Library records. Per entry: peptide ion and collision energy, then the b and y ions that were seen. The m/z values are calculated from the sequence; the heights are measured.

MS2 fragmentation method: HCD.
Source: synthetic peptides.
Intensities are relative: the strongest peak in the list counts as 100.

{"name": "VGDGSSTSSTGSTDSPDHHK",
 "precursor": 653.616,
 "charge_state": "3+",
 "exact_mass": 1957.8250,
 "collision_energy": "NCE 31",
 "x": [147.113, 157.097, 272.124, 284.172, 329.146, 360.675, 416.178, 421.231, 633.310, 634.779, 678.295, 720.342, 728.819, 772.335, 815.851, 835.369, 844.361, 901.875, 930.386, 936.391, 1023.423, 1023.449, 1080.470, 1181.518, 1355.582],
 "intensity": [9, 29, 24, 12, 7, 14, 6, 12, 26, 12, 22, 22, 33, 46, 26, 20, 50, 65, 100, 10, 8, 8, 13, 7, 9],
 "ion": ["y1+", "b2+", "b3+", "y2+", "b4+", "y6++", "b5+", "y3+", "y5+", "y12++", "y13++", "y6+", "y14++", "y15++", "y16++", "y7+", "y17++", "y18++", "y19++", "b11+", "b12+", "y9+", "y10+", "y11+", "y13+"]}

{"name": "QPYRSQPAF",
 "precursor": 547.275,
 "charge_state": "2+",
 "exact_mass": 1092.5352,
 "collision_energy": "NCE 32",
 "x": [166.086, 237.123, 334.176, 464.735, 632.315, 760.374, 868.431, 965.484],
 "intensity": [100, 10, 72, 46, 36, 12, 29, 11],
 "ion": ["y1+", "y2+", "y3+", "b8++", "b5+", "b6+", "y7+", "y8+"]}

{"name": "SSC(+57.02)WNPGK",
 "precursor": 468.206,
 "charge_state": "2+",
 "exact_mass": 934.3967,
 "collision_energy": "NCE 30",
 "x": [147.113, 175.071, 204.134, 301.187, 335.102, 381.174, 415.230, 424.690, 601.309, 761.340, 848.372],
 "intensity": [19, 21, 14, 100, 6, 21, 28, 5, 38, 37, 6],
 "ion": ["y1+", "b2+", "y2+", "y3+", "b3+", "y6++", "y4+", "y7++", "y5+", "y6+", "y7+"]}

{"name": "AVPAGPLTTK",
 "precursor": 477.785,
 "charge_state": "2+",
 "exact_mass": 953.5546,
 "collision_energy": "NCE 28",
 "x": [147.113, 171.113, 248.160, 268.166, 308.687, 339.203, 349.208, 392.732, 396.224, 442.266, 462.292, 493.277, 559.345, 616.366, 687.404, 784.456],
 "intensity": [1, 4, 1, 1, 1, 1, 1, 100, 1, 1, 1, 1, 1, 11, 9, 17],
 "ion": ["y1+", "b2+", "y2+", "b3+", "y6++", "b4+", "y3+", "y8++", "b5+", "y9++", "y4+", "b6+", "y5+", "y6+", "y7+", "y8+"]}

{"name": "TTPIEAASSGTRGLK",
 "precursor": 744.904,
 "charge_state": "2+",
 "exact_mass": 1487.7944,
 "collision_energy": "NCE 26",
 "x": [147.113, 203.103, 260.197, 300.155, 413.239, 538.788, 542.282, 631.389, 643.857, 694.381, 718.421, 805.453, 876.490, 947.527, 1076.569, 1286.706],
 "intensity": [4, 4, 1, 1, 1, 1, 2, 3, 100, 2, 2, 8, 8, 11, 9, 7],
 "ion": ["y1+", "b2+", "y2+", "b3+", "b4+", "y11++", "b5+", "y6+", "y13++", "y14++", "y7+", "y8+", "y9+", "y10+", "y11+", "y13+"]}

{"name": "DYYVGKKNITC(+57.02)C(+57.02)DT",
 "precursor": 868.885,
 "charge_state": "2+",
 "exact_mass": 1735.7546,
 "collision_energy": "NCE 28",
 "x": [120.066, 235.092, 279.098, 395.123, 442.161, 541.229, 555.154, 570.263, 598.251, 598.774, 648.308, 656.201, 671.827, 726.346, 729.839, 751.842, 769.286, 809.355, 811.371, 854.441, 883.328, 968.484, 1011.423, 1081.568, 1139.518, 1182.615, 1196.540, 1295.608, 1342.646, 1458.672],
 "intensity": [1, 2, 50, 30, 71, 11, 26, 2, 4, 9, 19, 17, 4, 1, 32, 12, 3, 100, 32, 9, 3, 7, 13, 21, 6, 12, 41, 13, 4, 3],
 "ion": ["y1+", "y2+", "b2+", "y3+", "b3+", "b4+", "y4+", "y9++", "b5+", "y10++", "y11++", "y5+", "b11++", "b6+", "y12++", "b12++", "y6+", "b13++", "y13++", "b7+", "y7+", "b8+", "y8+", "b9+", "y9+", "b10+", "y10+", "y11+", "b11+", "y12+"]}

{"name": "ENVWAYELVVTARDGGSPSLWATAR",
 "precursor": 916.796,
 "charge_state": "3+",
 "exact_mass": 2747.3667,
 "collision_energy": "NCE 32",
 "x": [175.119, 244.093, 246.156, 343.161, 418.241, 529.241, 600.278, 604.320, 722.868, 763.341, 773.392, 822.926, 823.912, 872.460, 901.489, 929.003, 993.524, 1075.055, 1102.564, 1110.574, 1203.614, 1217.591, 1253.148],
 "intensity": [18, 100, 4, 40, 5, 9, 14, 4, 7, 4, 16, 23, 18, 27, 11, 27, 40, 65, 24, 73, 54, 7, 4],
 "ion": ["y1+", "b2+", "y2+", "b3+", "y4+", "b4+", "b5+", "y5+", "y14++", "b6+", "y15++", "y16++", "b14++", "y17++", "y8+", "y18++", "y19++", "y20++", "y11+", "y21++", "y22++", "y12+", "y23++"]}